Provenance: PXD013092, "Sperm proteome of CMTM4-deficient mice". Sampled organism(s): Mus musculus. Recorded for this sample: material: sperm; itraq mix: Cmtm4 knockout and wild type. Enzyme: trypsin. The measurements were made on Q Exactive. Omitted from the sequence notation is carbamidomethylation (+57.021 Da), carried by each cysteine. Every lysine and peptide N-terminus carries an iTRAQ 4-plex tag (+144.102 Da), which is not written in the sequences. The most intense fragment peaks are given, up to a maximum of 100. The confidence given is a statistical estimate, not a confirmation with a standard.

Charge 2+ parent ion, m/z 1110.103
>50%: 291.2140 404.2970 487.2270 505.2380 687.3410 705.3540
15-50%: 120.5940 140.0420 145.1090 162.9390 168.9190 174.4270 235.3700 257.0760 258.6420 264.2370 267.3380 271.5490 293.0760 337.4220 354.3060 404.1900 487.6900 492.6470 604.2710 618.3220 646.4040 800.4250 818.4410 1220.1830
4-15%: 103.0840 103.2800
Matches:
1. N(+0.98)GSTISLLAAEEEINQLK, probability 0.80
Measured neutral mass: 2218.191 Da
Explained peaks: 291.2140 -> y1, 404.2970 -> y2, 646.4040 -> y4, 404.1900 -> b3, 505.2380 -> b4, 618.3220 -> b5, 705.3540 -> b6, 818.4410 -> b7, 487.2270 -> b4-18, 687.3410 -> b6-18, 800.4250 -> b7-18, 145.1090 -> tag ion